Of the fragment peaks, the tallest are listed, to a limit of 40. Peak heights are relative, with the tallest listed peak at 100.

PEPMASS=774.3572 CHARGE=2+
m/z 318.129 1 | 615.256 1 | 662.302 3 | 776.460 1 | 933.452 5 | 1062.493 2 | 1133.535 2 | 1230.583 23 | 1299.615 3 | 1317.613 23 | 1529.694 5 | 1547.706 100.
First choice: TESPAEGK(+86.04)EQEEK
ID confidence: 0.90
Modified residues: hydroxyisobutyrylation on K8; Error: -0.0 ppm; Matched intensity: 96%; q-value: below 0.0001; Measured neutral mass: 1546.700 Da; Stretches of unproven order: T1-E2, G7-K8, E9-K13
Identified fragments:
| m/z | ion |
|---|---|
| 662.302 | y5 |
| 933.452 | y7 +GK(+86.04) |
| 1062.493 | y8 +E |
| 1133.535 | y9 +A |
| 1230.583 | y10 +P |
| 1317.613 | y11 +S |
| 318.129 | b3 +TES |
| 615.256 | b6 +PAE |
| 1299.615 | y11-18 |
| 1547.706 | precursor |

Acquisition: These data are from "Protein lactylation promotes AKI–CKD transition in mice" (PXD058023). The sample was sourced from Mus musculus. Sample details: material: kidney. Digestion was done with trypsin. The spectra were recorded on timsTOF Pro. These are deconvoluted peaks, so an ion of higher charge, the precursor included, can appear at its 1+ m/z.